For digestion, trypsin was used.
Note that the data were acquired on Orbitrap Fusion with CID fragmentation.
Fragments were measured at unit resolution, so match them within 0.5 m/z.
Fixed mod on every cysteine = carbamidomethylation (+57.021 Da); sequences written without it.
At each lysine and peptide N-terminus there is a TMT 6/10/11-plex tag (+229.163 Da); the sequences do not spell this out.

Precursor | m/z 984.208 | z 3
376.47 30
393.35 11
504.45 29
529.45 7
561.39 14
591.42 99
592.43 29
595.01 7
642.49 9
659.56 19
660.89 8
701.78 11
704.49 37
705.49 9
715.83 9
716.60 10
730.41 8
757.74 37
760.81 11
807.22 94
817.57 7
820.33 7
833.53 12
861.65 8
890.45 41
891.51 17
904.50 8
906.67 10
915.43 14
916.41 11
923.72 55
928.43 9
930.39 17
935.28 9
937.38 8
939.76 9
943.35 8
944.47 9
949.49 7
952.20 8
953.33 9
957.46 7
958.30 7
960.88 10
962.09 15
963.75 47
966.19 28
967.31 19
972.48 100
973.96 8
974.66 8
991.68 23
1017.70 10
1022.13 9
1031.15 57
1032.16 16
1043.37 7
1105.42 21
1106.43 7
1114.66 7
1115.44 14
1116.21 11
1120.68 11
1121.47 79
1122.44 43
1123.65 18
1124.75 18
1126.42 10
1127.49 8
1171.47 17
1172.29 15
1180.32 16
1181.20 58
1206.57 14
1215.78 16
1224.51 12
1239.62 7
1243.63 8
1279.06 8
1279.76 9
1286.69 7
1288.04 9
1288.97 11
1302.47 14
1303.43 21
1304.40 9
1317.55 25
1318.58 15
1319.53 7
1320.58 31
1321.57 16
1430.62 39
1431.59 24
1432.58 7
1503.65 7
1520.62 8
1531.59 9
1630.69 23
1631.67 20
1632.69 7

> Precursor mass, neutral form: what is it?
Mass (neutral) 2949.602 Da, computed as (m/z − 1.00728) × 3.

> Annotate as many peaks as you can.
y(1) 376.47, y(2) 504.45, b(2) 529.45, y(3) 591.42, y(3) isotope 592.43, b(3) 642.49, y(10)(2+) 660.89, y(4) 704.49, y(4) isotope 705.49, y(12)(2+) 760.81, b(12)-H2O(2+) 807.22, y(13)(2+) 817.57, y(5) 833.53, y(6) 890.45, y(6) isotope 891.51, y(15)(2+) 915.43, b(14)(2+) 923.72, b(6)-NH3 957.46, y(7) 991.68, y(17)(2+) 1017.70, b(16)-H2O(2+) 1022.13, b(16)(2+) 1031.15, y(8) 1105.42, y(8) isotope 1106.43, b(7) 1121.47, b(7) isotope 1122.44, y(9) 1206.57, b(20)(2+) 1224.51, b(21)(2+) 1288.04, b(9) 1317.55, b(9) isotope 1318.58, y(10) 1320.58, y(10) isotope 1321.57, b(10) 1430.62, b(10) isotope 1431.59, y(12) 1520.62, b(11) 1531.59, b(12) 1630.69, b(12) isotope 1631.67

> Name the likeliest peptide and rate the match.
1. WILQM[Oxidation]GFPVITVNTNTGEISQK (very high, 99%)

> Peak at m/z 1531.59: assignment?
It is b(11) at m/z 1531.59: the first 11 residues (WILQMGFPVIT), charge 1+.

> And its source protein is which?
Aminopeptidase N (Anpep, P97449), residues 543 to 564.